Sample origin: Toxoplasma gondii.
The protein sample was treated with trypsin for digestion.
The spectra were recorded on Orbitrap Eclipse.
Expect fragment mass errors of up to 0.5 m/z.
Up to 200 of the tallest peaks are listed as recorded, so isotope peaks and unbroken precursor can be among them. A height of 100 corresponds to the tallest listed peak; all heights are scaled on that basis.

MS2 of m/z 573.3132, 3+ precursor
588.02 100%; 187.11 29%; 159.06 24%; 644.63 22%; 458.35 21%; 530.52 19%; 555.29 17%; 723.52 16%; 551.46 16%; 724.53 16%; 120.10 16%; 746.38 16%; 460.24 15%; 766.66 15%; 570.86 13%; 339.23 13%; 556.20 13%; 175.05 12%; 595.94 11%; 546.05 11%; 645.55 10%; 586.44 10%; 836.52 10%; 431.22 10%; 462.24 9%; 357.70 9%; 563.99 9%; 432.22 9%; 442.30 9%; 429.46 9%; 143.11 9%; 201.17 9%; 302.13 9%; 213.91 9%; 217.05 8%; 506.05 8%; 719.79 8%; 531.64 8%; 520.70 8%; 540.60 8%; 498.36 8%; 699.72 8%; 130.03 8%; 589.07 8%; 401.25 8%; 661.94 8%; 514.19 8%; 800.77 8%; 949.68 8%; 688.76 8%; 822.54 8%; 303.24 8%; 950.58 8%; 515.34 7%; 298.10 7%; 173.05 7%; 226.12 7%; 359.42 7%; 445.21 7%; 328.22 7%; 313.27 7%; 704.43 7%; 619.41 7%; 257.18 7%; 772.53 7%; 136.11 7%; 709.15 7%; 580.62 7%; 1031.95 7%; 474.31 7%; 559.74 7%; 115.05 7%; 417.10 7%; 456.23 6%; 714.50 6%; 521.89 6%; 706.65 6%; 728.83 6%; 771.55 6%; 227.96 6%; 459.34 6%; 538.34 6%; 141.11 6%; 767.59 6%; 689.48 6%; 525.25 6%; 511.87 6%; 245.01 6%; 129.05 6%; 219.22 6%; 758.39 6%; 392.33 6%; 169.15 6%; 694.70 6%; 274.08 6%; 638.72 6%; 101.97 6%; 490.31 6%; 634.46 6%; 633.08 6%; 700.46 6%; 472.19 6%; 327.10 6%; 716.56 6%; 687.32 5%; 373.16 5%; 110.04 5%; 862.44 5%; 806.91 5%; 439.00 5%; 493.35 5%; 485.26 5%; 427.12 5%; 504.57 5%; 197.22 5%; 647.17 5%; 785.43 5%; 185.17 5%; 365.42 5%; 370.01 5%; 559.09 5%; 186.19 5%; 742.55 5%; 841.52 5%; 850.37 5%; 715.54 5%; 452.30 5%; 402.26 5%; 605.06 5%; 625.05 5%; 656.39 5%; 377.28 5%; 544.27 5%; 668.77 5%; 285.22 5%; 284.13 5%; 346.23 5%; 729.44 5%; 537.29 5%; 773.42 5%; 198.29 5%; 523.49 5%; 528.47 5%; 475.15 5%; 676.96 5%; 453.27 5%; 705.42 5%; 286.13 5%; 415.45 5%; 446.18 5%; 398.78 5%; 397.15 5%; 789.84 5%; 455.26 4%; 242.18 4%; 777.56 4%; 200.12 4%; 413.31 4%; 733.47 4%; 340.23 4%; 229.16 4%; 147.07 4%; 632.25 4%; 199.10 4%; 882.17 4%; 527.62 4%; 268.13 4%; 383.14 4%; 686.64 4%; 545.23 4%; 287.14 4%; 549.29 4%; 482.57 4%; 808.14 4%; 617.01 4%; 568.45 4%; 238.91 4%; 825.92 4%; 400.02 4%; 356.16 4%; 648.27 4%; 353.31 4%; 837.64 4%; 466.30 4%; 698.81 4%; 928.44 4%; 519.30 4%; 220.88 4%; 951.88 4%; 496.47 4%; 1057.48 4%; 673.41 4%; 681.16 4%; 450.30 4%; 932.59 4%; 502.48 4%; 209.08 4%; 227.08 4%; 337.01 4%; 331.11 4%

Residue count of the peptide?
It has 15 residues.

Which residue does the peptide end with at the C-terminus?
Arginine [R].

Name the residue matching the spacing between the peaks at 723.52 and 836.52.
Measured gap 113.00 versus residue mass 113.08: a match to leucine or isoleucine (L/I).

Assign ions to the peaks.
m/z 175.05: y1
m/z 586.44: y5
m/z 723.52: y6
m/z 836.52: y7
m/z 949.68: y8
m/z 588.02: y10++
m/z 644.63: y11++
m/z 766.66: y13++
m/z 187.11: b2
m/z 302.13: b3
m/z 431.22: b4
m/z 544.27: b5
m/z 159.06: a2
m/z 498.36: b9++ or y4-NH3
m/z 837.64: y7 isotope

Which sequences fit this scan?
DADELPQLIHALVQR
P(correct): 99%

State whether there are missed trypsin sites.
None.

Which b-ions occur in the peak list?
b2, b3, b4 and b5.

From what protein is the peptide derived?
Transmembrane protein (TGME49_285830, S8FBN3), residues 1534 to 1548.